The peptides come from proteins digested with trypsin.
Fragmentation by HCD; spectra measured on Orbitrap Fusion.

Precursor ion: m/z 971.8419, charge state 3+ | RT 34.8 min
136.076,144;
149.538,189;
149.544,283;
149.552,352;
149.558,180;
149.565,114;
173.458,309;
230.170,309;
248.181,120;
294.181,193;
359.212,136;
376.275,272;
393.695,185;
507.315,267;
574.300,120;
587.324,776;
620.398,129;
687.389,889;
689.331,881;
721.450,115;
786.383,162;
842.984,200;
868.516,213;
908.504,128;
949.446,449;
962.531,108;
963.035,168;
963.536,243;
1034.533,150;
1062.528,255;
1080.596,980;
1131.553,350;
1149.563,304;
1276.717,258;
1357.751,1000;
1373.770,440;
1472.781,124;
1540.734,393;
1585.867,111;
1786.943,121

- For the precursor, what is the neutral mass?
  Evaluating 3 × (m/z − 1.00728) gives 2912.504 Da.

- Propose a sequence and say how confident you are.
  (tmt)-SQEDPYLSIYDPPVPDFTIMK(tmt)
Reliability: 0.99

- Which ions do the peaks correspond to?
  1080.596: y7, 687.389: y10^2, 689.331: b4, 949.446: b6, 1373.770: y10, 1540.734: b11, 1131.553: b8-18, 230.170: intact tag, 1149.563: b8, 376.275: y1, 507.315: y2, 1276.717: y9, 1062.528: b7, 868.516: y5, 294.181: int. PPV, 786.383: b5, 1034.533: a7, 136.076: immonium Y, 620.398: y3, 574.300: b3, 721.450: y4